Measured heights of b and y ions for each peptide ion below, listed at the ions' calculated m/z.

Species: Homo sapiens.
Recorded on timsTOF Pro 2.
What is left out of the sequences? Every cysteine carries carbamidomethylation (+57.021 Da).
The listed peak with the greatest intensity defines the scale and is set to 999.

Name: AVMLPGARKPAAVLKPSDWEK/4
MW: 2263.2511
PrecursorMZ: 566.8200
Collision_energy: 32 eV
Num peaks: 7
276.155 312 y2
445.224 562 y7++
462.235 656 y3
752.463 156 b15++
761.346 999 y6
889.441 156 y7
1002.525 359 y8

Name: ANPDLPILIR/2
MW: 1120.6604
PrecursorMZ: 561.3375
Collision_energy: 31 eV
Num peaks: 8
288.203 123 y2
401.287 208 y3
514.371 362 y4
608.304 300 b6
611.424 999 y5
724.508 607 y6
839.535 288 y7
936.588 129 y8

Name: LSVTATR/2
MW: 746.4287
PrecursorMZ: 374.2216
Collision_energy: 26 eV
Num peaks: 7
276.167 455 y2
347.204 531 y3
448.251 999 y4
472.277 379 b5
547.320 683 y5
573.324 398 b6
634.352 651 y6

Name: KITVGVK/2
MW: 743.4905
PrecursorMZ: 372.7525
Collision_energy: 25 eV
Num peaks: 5
303.203 999 y3
402.271 338 y4
499.324 141 b5
503.319 408 y5
616.403 141 y6

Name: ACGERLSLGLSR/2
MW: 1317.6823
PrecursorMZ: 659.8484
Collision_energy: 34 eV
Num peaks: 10
418.139 361 b4
432.257 611 y4
545.341 319 y5
574.240 486 b5
632.373 999 y6
745.457 153 y7
774.356 819 b7
887.440 749 b8
1030.600 305 y9
1144.578 319 b11

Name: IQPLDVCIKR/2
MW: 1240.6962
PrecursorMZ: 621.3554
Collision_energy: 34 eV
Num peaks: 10
242.150 709 b2
339.203 784 b3
416.298 247 y3
452.287 226 b4
576.329 526 y4
666.382 999 b6
675.397 526 y5
790.424 226 y6
903.508 655 y7
1000.561 956 y8

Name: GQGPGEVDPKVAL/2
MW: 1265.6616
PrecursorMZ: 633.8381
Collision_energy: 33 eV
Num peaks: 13
340.162 210 b4
430.302 152 y4
526.226 58 b6
527.355 999 y5
642.382 403 y6
740.321 58 b8
741.451 210 y7
870.493 175 y8
927.515 228 y9
965.469 123 b10
1024.567 152 y10
1064.537 129 b11
1081.589 140 y11

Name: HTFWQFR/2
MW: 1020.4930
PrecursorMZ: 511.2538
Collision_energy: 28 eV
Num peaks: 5
322.187 316 y2
450.246 266 y3
636.325 999 y4
783.394 759 y5
884.441 253 y6

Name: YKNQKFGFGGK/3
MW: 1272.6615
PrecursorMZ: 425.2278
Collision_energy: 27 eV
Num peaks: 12
261.156 526 y3
292.166 400 b2
370.708 421 y7++
406.208 284 b3
408.224 725 y4
465.246 294 y5
534.267 505 b4
555.806 999 y10++
564.285 231 b10++
612.314 673 y6
740.409 547 y7
982.510 105 y9